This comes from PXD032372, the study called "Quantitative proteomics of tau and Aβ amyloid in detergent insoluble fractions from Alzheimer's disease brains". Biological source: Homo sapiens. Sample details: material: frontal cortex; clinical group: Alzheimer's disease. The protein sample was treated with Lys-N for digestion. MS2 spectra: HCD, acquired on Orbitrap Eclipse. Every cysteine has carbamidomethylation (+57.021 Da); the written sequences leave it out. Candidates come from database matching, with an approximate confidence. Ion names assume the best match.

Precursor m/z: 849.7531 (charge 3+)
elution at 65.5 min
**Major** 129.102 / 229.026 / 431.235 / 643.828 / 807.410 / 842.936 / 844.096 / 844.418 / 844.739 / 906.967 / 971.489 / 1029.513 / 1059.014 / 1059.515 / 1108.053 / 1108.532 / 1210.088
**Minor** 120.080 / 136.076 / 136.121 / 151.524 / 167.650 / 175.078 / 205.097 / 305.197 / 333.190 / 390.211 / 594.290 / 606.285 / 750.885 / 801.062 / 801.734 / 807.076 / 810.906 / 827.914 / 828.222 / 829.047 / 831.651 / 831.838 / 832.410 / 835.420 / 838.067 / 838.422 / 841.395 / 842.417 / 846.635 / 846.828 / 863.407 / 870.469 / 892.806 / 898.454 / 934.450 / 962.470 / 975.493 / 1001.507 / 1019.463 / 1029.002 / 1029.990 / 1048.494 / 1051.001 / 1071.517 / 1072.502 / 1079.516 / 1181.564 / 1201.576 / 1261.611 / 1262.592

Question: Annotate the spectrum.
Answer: immonium F (120.08) | GF internal (205.10) | a(3) (305.20) | b(3) (333.19) | b(4) (390.21) | y(3) (431.24) | y(10) 2+ (594.29) | b(6) (606.29) | y(11) 2+ (643.83) | y(13) 2+ (750.89) | y(14) 2+ (807.41) | y(15) 2+ (842.94) | p-NH3 3+ (844.10) | y(16)-NH3 2+ (898.45) | y(16) 2+ (906.97) | y(17)-H2O 2+ (962.47) | y(17) 2+ (971.49) | b(19) 2+ (1001.51) | y(18) 2+ (1029.00) | b(10)-H2O (1029.51) | b(20) 2+ (1059.01) | b(20) 2+ isotope (1059.52) | y(19) 2+ (1079.52) | y(20) 2+ (1108.05) | y(21) 2+ (1181.56) | y(22)-NH3 2+ (1201.58) | y(22) 2+ (1210.09) | b(12) (1261.61)

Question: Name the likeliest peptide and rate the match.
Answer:
- KGFGTDEQAIVDVVANRSNDQRQ (99%)